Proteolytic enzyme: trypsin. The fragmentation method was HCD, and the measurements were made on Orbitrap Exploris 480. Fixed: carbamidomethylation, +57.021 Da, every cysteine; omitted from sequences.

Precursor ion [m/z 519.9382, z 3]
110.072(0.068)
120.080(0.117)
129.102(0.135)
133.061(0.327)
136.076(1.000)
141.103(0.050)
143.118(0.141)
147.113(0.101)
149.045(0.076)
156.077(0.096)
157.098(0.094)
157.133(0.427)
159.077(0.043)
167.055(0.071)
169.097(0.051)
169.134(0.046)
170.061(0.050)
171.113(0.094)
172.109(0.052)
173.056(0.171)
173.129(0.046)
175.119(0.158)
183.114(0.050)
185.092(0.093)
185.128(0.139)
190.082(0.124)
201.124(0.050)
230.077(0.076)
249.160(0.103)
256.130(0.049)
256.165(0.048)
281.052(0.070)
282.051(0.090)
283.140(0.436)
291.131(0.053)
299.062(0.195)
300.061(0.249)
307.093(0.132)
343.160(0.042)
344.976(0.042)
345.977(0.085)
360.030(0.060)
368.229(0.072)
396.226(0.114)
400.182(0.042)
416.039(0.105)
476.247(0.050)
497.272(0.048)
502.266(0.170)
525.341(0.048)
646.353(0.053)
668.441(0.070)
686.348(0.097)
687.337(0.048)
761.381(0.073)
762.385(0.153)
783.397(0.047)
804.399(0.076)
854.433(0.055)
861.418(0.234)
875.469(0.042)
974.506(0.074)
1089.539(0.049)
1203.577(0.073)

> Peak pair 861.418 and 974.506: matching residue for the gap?
The peaks are 113.088 apart, matching leucine or isoleucine (L/I) with residue mass 113.084.

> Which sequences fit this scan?
AIAVNDLGTEYVHR
How sure: 0.99

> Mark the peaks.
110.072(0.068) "imm. H"
120.080(0.117) "unknown"
129.102(0.135) "unknown"
133.061(0.327) "unknown"
136.076(1.000) "imm. Y"
141.103(0.050) "unknown"
143.118(0.141) "unknown"
147.113(0.101) "unknown"
149.045(0.076) "unknown"
156.077(0.096) "unknown"
157.098(0.094) "unknown"
157.133(0.427) "a2"
159.077(0.043) "unknown"
167.055(0.071) "unknown"
169.097(0.051) "unknown"
169.134(0.046) "unknown"
170.061(0.050) "unknown"
171.113(0.094) "unknown"
172.109(0.052) "unknown"
173.056(0.171) "unknown"
173.129(0.046) "unknown"
175.119(0.158) "y1"
183.114(0.050) "unknown"
185.092(0.093) "unknown"
185.128(0.139) "b2"
190.082(0.124) "unknown"
201.124(0.050) "unknown"
230.077(0.076) "unknown"
249.160(0.103) "unknown"
256.130(0.049) "unknown"
256.165(0.048) "b3"
281.052(0.070) "unknown"
282.051(0.090) "unknown"
283.140(0.436) "unknown"
291.131(0.053) "unknown"
299.062(0.195) "unknown"
300.061(0.249) "unknown"
307.093(0.132) "unknown"
343.160(0.042) "int(NDL)"
344.976(0.042) "unknown"
345.977(0.085) "unknown"
360.030(0.060) "unknown"
368.229(0.072) "unknown"
396.226(0.114) "unknown"
400.182(0.042) "int(AVND)"
416.039(0.105) "unknown"
476.247(0.050) "unknown"
497.272(0.048) "unknown"
502.266(0.170) "unknown"
525.341(0.048) "unknown"
646.353(0.053) "unknown"
668.441(0.070) "unknown"
686.348(0.097) "unknown"
687.337(0.048) "y12++"
761.381(0.073) "unknown"
762.385(0.153) "unknown"
783.397(0.047) "unknown"
804.399(0.076) "y6"
854.433(0.055) "unknown"
861.418(0.234) "y7"
875.469(0.042) "unknown"
974.506(0.074) "y8"
1089.539(0.049) "y9"
1203.577(0.073) "y10"

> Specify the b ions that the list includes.
b2 and b3.

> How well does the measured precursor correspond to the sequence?
The error is -1.2 ppm, given a calculated m/z of 519.9388.

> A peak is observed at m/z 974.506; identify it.
You are looking at y8 at m/z 974.506, which corresponds to the last 8 residues (LGTEYVHR), charge 1+.